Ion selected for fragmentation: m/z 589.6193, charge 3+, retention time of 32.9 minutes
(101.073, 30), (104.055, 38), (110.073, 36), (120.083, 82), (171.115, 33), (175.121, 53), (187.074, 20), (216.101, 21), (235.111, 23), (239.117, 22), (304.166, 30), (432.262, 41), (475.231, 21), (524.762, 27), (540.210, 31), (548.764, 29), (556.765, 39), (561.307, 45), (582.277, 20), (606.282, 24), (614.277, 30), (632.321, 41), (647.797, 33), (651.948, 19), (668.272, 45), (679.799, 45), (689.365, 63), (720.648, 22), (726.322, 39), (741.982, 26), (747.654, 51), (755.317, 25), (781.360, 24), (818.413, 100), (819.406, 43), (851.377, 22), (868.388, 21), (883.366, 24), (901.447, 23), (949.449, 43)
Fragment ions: 104.055: imm M | 175.121: y1 | 632.321: y6 | 818.413: y8
Putative peptide: KGEMINM(ox)ESVGNGQTR (35%); alternatively KGEM(ox)INMESVGNGQTR (20%)
Observed mass: 1765.836 Da

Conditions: Enzymatic digestion was performed using trypsin. Data were collected with HCD fragmentation on Q Exactive HF-X.